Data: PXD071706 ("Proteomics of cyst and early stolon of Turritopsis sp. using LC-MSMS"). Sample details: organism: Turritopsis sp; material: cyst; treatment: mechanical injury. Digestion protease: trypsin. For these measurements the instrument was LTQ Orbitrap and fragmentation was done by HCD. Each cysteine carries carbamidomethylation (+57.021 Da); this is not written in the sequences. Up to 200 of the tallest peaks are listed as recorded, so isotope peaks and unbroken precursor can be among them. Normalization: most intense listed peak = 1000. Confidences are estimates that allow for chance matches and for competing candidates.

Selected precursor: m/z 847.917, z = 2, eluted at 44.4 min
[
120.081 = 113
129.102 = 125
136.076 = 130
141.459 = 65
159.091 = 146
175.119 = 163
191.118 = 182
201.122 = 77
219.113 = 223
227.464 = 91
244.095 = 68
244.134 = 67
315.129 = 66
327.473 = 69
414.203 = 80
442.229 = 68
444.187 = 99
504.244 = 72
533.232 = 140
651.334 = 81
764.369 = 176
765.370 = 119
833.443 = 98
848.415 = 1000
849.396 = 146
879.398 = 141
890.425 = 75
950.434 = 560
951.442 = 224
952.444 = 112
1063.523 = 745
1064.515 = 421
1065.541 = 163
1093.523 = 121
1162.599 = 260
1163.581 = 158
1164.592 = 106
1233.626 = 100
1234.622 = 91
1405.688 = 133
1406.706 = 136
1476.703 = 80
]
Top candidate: AFAGDAVIADNAAVM(+15.99)SR (prob. 0.75) or AFAGDAVIADNASVM(+15.99)AR (prob. 0.10)
Different peptides fit this precursor.
Measured neutral mass: 1693.819 Da
Peaks accounted for, taking the likeliest candidate: y1 at 175.119, y7 at 764.369, y8 at 879.398, y9 at 950.434, y10 at 1063.523, y11 at 1162.599, y12 at 1233.626, y14 at 1405.688, y15 at 1476.703, b2 at 219.113, b6 at 533.232, b5-H2O at 444.187, a2 at 191.118, AGD internal at 244.095, AGDA internal at 315.129, imm(F) at 120.081, y7 iso1 at 765.370, y9 iso1 at 951.442, y9 iso2 at 952.444, y12 iso1 at 1234.622